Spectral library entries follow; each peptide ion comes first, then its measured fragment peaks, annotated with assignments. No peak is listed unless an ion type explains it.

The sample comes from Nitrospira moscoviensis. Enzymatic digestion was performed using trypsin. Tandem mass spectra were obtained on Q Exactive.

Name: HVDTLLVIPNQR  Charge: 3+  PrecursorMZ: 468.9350
m=101.071 i=1 imm Q
m=110.071 i=20 imm H
m=112.086 i=1 imm R-NH3
m=158.092 i=3 y1-NH3
m=175.118 i=15 y1
m=185.163 i=4 internal-LV-CO
m=209.139 i=7 a2
m=212.102 i=5 internal-PN
m=213.158 i=2 internal-LV
m=237.133 i=13 b2
m=243.108 i=2 internal-NQ
m=249.126 i=2 y4-NH3^2
m=257.639 i=19 y4^2
m=286.148 i=3 y2-NH3
m=303.176 i=4 y2
m=314.180 i=1 y5^2
m=330.165 i=2 internal-DTL
m=334.149 i=3 b3-H2O
m=340.160 i=3 internal-PNQ
m=352.159 i=4 b3
m=400.190 i=5 y3-NH3
m=417.218 i=9 y3
m=435.197 i=5 b4-H2O
m=443.249 i=2 internal-DTLL
m=453.205 i=8 b4
m=496.256 i=2 y4-H2O
m=497.243 i=12 y4-NH3
m=514.271 i=100 y4
m=538.297 i=7 a5
m=548.280 i=11 b5-H2O
m=566.290 i=24 b5
m=627.354 i=16 y5
m=651.379 i=8 a6
m=661.364 i=6 b6-H2O
m=679.374 i=34 b6
m=726.420 i=10 y6
m=760.427 i=2 b7-H2O
m=778.441 i=9 b7
m=839.498 i=1 y7
Assignment confidence: very strong

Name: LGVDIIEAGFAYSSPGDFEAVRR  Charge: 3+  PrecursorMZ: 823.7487
m=171.112 i=26 b2
m=175.118 i=34 y1
m=199.179 i=11 internal-II-CO
m=201.122 i=14 internal-DI-CO
m=205.096 i=4 internal-GF
m=215.101 i=8 internal-VD
m=227.175 i=9 internal-II
m=229.117 i=14 internal-DI
m=235.106 i=4 internal-AY
m=243.133 i=8 internal-IE
m=270.107 i=3 internal-PGD
m=270.180 i=11 b3
m=272.123 i=31 internal-GVD
m=276.133 i=9 internal-AGF
m=328.185 i=7 internal-VDI
m=342.202 i=8 internal-DII
m=347.171 i=3 internal-AGFA
m=357.209 i=11 a4
m=367.198 i=5 b4-H2O
m=385.206 i=62 b4
m=389.220 i=10 y6^2
m=470.295 i=26 a5
m=471.243 i=5 internal-DIIE
m=484.300 i=4 y4-NH3
m=498.290 i=17 b5
m=501.323 i=10 y4
m=515.257 i=4 y9-NH3^2
m=523.767 i=11 y9^2
m=567.284 i=6 y10^2
m=610.806 i=8 y11^2
m=692.332 i=12 y12^2
m=727.854 i=15 y13^2
m=760.412 i=7 y6-NH3
m=777.434 i=44 y6
m=801.382 i=15 y14^2
m=821.386 i=5 y15-NH3^2
m=829.895 i=47 y15^2
m=865.412 i=72 y16^2
m=920.937 i=17 y17-H2O^2
m=929.934 i=74 y17^2
m=977.472 i=6 y18-H2O^2
m=986.477 i=100 y18^2
m=1029.500 i=18 y9-NH3
m=1043.018 i=29 y19^2
m=1046.522 i=9 y9
m=1092.026 i=4 y20-NH3^2
m=1100.526 i=40 y20^2
m=1116.544 i=7 y10-NH3
m=1133.569 i=4 y10
m=1150.073 i=4 y21^2
m=1178.577 i=10 y22^2
m=1203.565 i=8 y11-NH3
m=1220.591 i=4 y11
m=1366.640 i=6 y12-NH3
m=1383.660 i=4 y12
m=1437.666 i=5 y13-NH3
Assignment confidence: very strong

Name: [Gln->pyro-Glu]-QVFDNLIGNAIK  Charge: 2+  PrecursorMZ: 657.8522
m=101.071 i=6 imm Q
m=120.080 i=100 imm F
m=129.102 i=17 y1-H2O
m=130.086 i=10 y1-NH3
m=143.117 i=4 internal-IG-CO
m=147.112 i=18 y1
m=157.133 i=7 internal-AI-CO
m=171.112 i=3 internal-IG
m=172.071 i=4 internal-GN
m=183.112 i=14 a2
m=185.128 i=4 internal-AI
m=228.133 i=9 internal-NL
m=230.077 i=7 internal-DN
m=243.108 i=14 internal-GNA
m=260.194 i=9 y2
m=263.101 i=11 internal-FD
m=331.234 i=5 y3
m=356.191 i=11 internal-IGNA
m=358.173 i=5 b3
m=377.142 i=21 internal-FDN
m=445.204 i=4 a4
m=473.200 i=5 b4
m=502.294 i=34 y5
m=615.384 i=18 y6
m=700.325 i=13 b6
m=728.461 i=6 y7
m=842.497 i=5 y8
Assignment confidence: very strong